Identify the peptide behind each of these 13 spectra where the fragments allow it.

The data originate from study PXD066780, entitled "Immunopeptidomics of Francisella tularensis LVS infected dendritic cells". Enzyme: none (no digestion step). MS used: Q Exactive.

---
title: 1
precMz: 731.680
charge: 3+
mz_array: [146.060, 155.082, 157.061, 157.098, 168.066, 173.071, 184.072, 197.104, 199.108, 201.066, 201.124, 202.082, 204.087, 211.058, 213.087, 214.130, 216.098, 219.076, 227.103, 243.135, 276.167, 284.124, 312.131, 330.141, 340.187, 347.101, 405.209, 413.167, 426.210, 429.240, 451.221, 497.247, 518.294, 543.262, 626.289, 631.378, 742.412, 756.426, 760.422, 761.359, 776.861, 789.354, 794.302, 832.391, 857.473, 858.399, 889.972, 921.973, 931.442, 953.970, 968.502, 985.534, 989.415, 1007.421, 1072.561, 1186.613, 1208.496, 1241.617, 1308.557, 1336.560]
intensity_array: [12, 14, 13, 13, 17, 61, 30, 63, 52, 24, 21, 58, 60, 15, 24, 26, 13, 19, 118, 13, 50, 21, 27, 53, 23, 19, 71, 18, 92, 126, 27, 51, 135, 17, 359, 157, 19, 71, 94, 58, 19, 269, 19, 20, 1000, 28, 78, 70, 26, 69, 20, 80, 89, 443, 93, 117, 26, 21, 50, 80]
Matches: unidentified

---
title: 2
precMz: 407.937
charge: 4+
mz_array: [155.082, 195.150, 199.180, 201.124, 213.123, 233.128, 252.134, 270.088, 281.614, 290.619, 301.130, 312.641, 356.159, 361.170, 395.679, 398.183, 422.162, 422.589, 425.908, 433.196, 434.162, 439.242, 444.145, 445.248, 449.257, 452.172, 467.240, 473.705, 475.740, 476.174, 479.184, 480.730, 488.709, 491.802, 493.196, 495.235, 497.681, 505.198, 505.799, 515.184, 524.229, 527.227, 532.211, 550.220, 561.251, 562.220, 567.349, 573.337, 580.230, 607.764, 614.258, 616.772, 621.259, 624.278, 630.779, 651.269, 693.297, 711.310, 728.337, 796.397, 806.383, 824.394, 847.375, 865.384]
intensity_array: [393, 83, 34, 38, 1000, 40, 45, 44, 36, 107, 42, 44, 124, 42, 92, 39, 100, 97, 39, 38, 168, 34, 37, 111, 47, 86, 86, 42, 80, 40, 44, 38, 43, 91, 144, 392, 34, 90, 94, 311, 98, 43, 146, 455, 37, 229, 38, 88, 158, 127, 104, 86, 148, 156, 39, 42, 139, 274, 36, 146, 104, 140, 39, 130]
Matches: {"QNYSSQPISC(cam)KTSE": "very likely, 90%"}
Explained intensity: 19%
Peak assignments: y6 at 711.310, b5-H2O at 562.220, b5 at 580.230, y5 at 624.278, y7 at 824.394, y6-H2O at 693.297, y6(2+) at 356.159, y7-H2O at 806.383, y5(2+) at 312.641, b4-NH3 at 476.174

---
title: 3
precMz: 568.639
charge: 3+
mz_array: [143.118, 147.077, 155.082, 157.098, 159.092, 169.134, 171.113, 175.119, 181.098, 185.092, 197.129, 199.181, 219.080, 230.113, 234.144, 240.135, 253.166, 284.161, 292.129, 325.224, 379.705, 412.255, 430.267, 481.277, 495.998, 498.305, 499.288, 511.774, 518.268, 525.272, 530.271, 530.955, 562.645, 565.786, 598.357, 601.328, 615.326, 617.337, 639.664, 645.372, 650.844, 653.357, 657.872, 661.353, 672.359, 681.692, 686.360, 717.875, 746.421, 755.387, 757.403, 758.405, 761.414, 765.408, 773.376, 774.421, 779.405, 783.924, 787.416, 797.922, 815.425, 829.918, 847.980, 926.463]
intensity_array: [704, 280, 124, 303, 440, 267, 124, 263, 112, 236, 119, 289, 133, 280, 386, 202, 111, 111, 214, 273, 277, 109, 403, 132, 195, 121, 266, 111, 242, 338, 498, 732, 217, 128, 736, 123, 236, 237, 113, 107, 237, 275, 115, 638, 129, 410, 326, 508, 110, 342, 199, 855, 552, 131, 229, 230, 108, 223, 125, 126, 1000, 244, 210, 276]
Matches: {"GLEKAVYQGPGSSPVKS": "near certain, 99%"}
Explained intensity: 38%
Peak assignments: y9 at 815.425, y8 at 758.405, b6 at 598.357, a2 at 143.118, y7 at 661.353, b7 at 761.414, y4 at 430.267, y2 at 234.144, y8(2+) at 379.705, y10-NH3 at 926.463, int. PVK at 325.224, b5 at 499.288, b5-H2O at 481.277, b2 at 171.113, int. SPV at 284.161, y4-H2O at 412.255

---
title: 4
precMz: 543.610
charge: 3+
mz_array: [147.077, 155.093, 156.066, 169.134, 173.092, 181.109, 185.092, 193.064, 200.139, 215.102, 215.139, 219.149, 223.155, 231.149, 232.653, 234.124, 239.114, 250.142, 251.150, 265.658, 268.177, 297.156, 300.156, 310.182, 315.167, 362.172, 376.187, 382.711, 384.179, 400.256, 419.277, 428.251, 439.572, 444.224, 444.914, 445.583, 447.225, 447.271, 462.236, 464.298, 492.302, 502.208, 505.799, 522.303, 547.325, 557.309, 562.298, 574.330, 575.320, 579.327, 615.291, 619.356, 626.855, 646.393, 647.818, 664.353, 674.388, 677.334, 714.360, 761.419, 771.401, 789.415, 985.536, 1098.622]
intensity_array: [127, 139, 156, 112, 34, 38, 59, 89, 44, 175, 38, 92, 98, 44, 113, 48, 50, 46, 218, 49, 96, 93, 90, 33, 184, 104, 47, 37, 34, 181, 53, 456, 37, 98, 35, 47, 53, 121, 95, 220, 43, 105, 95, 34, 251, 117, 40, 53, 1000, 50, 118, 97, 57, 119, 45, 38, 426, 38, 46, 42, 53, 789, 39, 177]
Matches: unknown

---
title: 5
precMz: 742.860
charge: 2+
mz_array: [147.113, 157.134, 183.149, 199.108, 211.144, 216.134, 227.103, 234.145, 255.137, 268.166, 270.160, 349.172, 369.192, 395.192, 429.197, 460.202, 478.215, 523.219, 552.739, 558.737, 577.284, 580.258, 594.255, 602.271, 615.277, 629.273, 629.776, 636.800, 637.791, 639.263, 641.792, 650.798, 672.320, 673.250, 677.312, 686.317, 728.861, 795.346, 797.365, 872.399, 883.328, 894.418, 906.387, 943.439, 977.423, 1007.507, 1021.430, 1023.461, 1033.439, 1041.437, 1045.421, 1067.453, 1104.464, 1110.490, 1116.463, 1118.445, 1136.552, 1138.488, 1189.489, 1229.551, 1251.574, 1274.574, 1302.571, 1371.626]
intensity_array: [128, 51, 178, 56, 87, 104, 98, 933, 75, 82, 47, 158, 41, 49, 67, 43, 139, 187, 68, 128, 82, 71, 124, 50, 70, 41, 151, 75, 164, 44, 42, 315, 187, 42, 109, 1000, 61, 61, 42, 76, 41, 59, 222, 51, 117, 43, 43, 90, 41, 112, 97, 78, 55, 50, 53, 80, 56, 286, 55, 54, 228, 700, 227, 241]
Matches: unknown

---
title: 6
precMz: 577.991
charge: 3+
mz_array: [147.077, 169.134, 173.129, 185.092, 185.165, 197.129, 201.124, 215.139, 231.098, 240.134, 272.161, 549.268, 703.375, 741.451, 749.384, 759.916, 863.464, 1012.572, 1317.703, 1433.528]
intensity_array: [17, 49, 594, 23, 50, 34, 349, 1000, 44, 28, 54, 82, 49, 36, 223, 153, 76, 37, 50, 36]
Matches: unassigned

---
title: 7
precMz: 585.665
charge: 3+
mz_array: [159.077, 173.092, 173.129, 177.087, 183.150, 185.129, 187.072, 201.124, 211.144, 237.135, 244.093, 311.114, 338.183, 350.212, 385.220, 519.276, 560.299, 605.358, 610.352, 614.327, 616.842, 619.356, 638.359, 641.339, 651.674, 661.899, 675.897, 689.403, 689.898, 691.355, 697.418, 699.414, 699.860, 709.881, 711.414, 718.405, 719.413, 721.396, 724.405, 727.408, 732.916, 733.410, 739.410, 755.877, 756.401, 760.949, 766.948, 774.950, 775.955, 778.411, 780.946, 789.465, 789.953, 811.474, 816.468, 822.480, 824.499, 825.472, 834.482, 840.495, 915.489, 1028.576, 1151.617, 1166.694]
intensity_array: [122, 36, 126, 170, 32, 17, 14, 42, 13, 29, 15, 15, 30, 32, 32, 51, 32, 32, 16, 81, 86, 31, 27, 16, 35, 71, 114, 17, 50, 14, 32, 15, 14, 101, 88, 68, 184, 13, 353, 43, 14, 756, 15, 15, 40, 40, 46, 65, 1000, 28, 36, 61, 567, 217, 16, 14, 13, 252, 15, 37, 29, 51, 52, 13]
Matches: {"ALWGSVLTSPSIRLPAS": "very likely, 90%"}
Explained intensity: 26%
Peak assignments: b15(2+) at 789.953, b16(2+) at 825.472, y2 at 177.087, y2-H2O at 159.077, b6 at 614.327, y10 at 1028.576, b7 at 727.408, y8 at 840.495, b15-H2O(2+) at 780.946, b9 at 915.489, b2 at 185.129, b16-H2O(2+) at 816.468, a7 at 699.414, y8-H2O at 822.480, b14-NH3(2+) at 732.916

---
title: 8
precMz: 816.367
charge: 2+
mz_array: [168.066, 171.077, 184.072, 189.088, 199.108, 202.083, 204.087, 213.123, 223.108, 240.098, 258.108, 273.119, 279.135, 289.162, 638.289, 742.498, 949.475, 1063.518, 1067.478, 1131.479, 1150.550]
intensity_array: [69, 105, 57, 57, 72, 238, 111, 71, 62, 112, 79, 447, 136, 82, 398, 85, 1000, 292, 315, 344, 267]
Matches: unidentified

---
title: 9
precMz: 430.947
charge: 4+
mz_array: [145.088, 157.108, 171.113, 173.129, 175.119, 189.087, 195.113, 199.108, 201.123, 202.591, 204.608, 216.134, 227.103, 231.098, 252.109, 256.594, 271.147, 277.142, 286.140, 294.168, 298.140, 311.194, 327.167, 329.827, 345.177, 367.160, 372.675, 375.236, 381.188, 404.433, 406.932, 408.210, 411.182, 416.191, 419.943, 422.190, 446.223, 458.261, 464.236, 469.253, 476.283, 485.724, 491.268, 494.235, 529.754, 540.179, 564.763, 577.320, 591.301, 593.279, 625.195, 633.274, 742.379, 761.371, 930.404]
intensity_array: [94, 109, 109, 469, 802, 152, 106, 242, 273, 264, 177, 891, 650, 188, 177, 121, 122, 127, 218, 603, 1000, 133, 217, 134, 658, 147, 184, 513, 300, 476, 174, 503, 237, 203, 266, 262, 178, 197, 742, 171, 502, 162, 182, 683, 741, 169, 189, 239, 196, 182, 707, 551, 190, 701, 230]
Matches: no confident match

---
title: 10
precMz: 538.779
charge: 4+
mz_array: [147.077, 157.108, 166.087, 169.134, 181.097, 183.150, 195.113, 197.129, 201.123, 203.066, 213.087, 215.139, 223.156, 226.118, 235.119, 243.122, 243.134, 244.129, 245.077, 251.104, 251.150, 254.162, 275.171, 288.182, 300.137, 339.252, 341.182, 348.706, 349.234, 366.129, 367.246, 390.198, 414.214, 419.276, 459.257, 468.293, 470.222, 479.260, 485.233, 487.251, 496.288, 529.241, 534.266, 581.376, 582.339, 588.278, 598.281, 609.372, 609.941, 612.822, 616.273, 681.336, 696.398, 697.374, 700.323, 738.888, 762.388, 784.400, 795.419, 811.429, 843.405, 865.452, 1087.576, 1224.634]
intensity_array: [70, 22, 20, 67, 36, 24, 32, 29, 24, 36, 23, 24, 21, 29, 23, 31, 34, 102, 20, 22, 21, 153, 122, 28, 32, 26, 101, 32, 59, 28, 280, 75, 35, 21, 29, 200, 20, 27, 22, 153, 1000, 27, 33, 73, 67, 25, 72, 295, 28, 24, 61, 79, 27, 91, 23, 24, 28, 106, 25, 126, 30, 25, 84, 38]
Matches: no peptide assigned

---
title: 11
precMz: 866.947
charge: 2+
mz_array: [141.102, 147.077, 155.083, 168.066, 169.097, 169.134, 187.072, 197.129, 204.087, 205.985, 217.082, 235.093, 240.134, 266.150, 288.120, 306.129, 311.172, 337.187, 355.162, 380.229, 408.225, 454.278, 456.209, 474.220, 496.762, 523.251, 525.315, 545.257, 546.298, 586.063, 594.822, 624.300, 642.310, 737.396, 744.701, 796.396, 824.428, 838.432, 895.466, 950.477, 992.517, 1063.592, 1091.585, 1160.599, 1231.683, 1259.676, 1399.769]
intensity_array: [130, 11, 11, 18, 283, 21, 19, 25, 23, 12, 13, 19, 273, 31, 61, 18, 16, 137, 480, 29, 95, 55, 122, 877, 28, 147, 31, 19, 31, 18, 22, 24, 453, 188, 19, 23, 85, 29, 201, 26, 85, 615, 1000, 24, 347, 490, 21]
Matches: {"RPVC(cam)EVPAPPPC(cam)LLQ": "likely, 70%"}
Peak assignments: y10 at 1091.585, y8 at 895.466, y9 at 992.517, y7 at 824.428, int. PAP at 266.150, y1 at 147.077

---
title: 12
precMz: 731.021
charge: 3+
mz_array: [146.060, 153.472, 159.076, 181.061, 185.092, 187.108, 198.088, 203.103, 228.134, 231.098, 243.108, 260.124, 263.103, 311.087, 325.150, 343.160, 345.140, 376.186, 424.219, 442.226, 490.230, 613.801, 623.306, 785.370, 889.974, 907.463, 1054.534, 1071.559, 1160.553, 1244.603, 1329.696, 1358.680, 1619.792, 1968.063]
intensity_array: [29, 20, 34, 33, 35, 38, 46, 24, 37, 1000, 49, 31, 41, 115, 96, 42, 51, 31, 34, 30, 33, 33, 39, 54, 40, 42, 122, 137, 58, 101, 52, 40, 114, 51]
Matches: none found

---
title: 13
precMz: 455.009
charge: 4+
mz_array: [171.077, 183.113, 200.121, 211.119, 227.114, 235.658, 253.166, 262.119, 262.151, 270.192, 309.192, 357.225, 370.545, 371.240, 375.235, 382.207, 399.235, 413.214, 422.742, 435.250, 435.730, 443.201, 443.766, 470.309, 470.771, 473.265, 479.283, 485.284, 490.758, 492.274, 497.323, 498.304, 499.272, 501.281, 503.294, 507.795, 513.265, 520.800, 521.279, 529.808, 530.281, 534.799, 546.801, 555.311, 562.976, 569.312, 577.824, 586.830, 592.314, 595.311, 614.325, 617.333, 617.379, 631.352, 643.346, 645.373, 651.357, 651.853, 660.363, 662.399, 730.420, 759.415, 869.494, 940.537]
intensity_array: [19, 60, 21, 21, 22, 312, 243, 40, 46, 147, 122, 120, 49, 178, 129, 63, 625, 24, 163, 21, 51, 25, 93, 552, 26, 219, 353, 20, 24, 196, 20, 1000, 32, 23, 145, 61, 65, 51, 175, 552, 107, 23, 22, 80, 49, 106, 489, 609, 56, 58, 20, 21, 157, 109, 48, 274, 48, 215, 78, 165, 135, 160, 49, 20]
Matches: none found